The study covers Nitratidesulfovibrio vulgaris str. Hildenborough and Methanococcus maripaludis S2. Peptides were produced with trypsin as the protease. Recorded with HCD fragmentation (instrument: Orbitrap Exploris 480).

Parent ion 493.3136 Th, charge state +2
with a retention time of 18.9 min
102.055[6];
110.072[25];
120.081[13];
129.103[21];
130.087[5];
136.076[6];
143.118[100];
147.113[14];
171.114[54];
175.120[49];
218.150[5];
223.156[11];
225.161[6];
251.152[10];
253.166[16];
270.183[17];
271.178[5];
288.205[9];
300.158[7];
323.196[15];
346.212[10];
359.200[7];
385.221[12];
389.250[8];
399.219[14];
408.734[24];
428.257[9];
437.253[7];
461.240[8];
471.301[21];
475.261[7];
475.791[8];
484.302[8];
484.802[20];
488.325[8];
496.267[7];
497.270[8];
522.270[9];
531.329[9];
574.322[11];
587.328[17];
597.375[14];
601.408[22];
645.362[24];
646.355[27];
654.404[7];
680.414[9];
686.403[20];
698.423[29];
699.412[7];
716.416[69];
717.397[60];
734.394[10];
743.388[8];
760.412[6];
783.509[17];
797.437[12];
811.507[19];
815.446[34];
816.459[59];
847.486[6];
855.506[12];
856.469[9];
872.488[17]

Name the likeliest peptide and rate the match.
LRDLVTIR
Est. probability: 0.99

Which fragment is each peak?
y1: 175.120
b2-17: 253.166
y2-17: 271.178
y2: 288.205
b3: 385.221
y3: 389.250
y7-17^2: 428.257
precursor-17^2: 484.802
y4: 488.325
b5: 597.375
y5: 601.408
b6-18: 680.414
b6: 698.423
y6-17: 699.412
a7: 783.509
b7: 811.507
y7-17: 855.506

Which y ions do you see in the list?
y1, y2, y3, y4 and y5.

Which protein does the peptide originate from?
DRTGG domain-containing protein (DVU_3031, Q726S5, Nitratidesulfovibrio vulgaris), residues 329 to 336.

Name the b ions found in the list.
b3, b5, b6 and b7.

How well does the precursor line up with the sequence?
A theoretical m/z of 493.3113 puts the error at +4.7 ppm.